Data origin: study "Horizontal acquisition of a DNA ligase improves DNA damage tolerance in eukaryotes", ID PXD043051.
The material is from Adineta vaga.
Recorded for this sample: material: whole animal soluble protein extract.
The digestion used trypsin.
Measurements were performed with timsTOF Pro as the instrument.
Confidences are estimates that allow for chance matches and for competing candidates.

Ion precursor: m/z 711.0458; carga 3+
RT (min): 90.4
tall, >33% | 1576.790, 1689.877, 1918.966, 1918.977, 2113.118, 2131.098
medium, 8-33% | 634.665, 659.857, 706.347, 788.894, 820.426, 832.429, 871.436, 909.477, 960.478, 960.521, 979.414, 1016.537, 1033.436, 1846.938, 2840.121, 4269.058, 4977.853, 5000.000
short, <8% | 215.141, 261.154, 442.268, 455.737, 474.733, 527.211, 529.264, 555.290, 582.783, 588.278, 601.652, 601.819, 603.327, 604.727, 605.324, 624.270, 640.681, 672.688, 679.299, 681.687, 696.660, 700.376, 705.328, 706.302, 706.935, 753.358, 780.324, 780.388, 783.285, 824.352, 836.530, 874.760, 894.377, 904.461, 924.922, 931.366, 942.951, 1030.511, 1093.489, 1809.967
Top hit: VLTQLEELLSDMKQEINK
Estimated confidence: 90%
Mods: none | Elemental formula: C92H159N23O32S | Calculated monoisotopic mass: 2130.1242 Da | Mass error: -4.1 ppm | Matched intensity: 30% | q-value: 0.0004 | Observed mass: 2130.116 Da
Assignments: [(261.154, "y2"), (442.268, "b4"), (659.857, "y11 2+"), (780.388, "y13-NH3 2+"), (788.894, "y13 2+"), (909.477, "y15 2+"), (1016.537, "y17 2+"), (1576.790, "y13"), (1689.877, "y14"), (1918.977, "y16")]